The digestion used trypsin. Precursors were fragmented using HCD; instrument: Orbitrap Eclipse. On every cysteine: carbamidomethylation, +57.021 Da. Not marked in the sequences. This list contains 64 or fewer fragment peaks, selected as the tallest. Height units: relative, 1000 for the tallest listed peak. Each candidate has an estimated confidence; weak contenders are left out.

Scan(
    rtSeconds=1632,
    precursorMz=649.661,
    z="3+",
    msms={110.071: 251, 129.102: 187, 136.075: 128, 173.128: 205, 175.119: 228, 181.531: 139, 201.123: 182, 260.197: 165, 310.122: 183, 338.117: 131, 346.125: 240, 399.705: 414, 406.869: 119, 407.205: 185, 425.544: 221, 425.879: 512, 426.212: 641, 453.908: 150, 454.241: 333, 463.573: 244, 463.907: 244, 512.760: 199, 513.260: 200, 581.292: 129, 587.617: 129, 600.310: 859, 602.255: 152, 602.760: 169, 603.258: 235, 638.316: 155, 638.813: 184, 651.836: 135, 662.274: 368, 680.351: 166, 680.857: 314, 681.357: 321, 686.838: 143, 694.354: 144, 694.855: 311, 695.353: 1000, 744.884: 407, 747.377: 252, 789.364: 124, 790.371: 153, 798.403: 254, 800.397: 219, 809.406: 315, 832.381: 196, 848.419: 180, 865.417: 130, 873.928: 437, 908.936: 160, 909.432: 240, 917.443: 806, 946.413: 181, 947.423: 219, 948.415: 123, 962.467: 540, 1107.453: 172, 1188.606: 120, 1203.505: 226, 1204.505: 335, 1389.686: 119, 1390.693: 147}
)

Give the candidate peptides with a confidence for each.
ISEEVSNSQNDKINELK - almost certain

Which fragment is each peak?
129.102 [y1-H2O]; 173.128 [a2]; 201.123 [b2]; 260.197 [y2]; 346.125 [SEE internal]; 651.836 [y11^2+]; 686.838 [y12-NH3^2+]; 695.353 [y12^2+]; 744.884 [y13^2+]; 800.397 [y14-H2O^2+]; 809.406 [y14^2+]; 865.417 [y15-NH3^2+]; 873.928 [y15^2+]; 908.936 [y16-NH3^2+]; 909.432 [y16-NH3^2+ M+1]; 917.443 [y16^2+]; 1188.606 [y10]; 1203.505 [b11]; 1204.505 [b11 M+1]; 1389.686 [y12]; 1390.693 [y12 M+1]

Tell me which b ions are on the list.
b2 and b11.

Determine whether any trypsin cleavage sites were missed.
1, C-terminal to K12.